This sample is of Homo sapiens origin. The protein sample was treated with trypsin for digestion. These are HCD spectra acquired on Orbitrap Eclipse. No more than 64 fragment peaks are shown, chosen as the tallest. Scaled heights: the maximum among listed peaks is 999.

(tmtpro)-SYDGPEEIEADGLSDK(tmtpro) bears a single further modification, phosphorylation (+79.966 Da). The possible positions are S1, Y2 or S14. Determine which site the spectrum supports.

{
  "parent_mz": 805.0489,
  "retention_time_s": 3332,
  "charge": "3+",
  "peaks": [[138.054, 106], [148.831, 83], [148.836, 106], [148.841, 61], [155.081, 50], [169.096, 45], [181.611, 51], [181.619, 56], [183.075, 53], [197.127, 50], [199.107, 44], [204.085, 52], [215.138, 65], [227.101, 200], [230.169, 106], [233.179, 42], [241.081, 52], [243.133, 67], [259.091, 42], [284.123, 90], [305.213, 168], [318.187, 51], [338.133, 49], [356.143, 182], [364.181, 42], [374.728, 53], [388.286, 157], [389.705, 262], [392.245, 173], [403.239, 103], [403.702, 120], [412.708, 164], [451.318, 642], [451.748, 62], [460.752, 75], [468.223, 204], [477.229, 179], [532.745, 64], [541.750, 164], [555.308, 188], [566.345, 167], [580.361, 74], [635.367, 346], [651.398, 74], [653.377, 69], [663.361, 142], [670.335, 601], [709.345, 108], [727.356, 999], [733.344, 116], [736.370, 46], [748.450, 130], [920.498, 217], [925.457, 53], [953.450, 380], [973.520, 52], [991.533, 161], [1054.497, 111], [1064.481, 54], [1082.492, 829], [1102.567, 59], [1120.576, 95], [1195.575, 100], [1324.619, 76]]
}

Site: S14. Peptide: (tmtpro)-SYDGPEEIEADGLS(ph)DK(tmtpro). The evidence from b3 at 670.335, b4 at 727.356 and b7 at 1082.492 fits S14 and not Y2. Placement on S14 fits b3 at 670.335, b4 at 727.356 and b7 at 1082.492; placement on S1 does not.

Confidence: very high
Peak labels:
- internal GP, 155.081
- internal PE-CO, 199.107
- internal EI-CO, 215.138
- internal PE, 227.101
- internal EE-H2O, 241.081
- internal EI, 243.133
- internal EE, 259.091
- internal GPE, 284.123
- cleaved tag, 305.213
- y3-H3PO4^2, 318.187
- internal PEE-H2O, 338.133
- internal PEE, 356.143
- y4-H3PO4^2, 374.728
- b1, 392.245
- y5-H3PO4^2, 403.239
- y1, 451.318
- y6-H3PO4^2, 460.752
- b2, 555.308
- y2, 566.345
- y3-H3PO4, 635.367
- b3, 670.335
- b4-H2O, 709.345
- b4, 727.356
- y3, 733.344
- y4-H3PO4, 748.450
- y6-H3PO4, 920.498
- a6, 925.457
- b6, 953.450
- y7-H3PO4, 991.533
- a7, 1054.497
- b7-H2O, 1064.481
- b7, 1082.492
- y8-H3PO4, 1120.576
- b8, 1195.575
- b9, 1324.619